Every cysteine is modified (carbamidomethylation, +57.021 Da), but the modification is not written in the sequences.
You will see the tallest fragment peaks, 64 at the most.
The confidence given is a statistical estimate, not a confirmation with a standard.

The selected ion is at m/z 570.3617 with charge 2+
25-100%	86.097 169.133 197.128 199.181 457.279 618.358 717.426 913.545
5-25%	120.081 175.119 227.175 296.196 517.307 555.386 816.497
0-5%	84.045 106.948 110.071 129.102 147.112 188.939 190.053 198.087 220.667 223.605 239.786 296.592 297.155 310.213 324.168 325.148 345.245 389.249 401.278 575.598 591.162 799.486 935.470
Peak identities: 175.119 (y1+ +R), 389.249 (y3+ +TL), 517.307 (y4+ +Q), 618.358 (y5+ +T), 717.426 (y6+ +V), 816.497 (y7+ +V), 913.545 (y8+ +P), 457.279 (y8++), 227.175 (b2+ +IL), 199.181 (a2+), 169.133 (internal-PV-CO), 197.128 (internal-PV), 296.196 (internal-PVV), 310.213 (internal-LPV), 84.045 (imm(Q-NH3)), 86.097 (imm(L/I))
Leading candidate: ILPVVTQTLR (very high, 99%)
Chemical formula: C52H94N14O14
Monoisotopic mass: 1138.7074 Da
Precursor error: +1.3 ppm
Bond coverage: 7 of 9
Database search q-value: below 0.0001
Species: Nitrososphaera viennensis
Stretches of unproven order: T8-L9

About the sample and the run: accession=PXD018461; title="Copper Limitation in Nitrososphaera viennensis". Sample species: Nitrososphaera viennensis EN76. Sample conditions: strain: EN76; material: cells; treatment: copper limitation (TETA chelator); time: 13 days; extract: TRIzol protein extract. Digestion enzyme: trypsin. Acquired on Q Exactive Plus. The peak lists were processed by MaxQuant, which moves fragments of known charge to their 1+ m/z.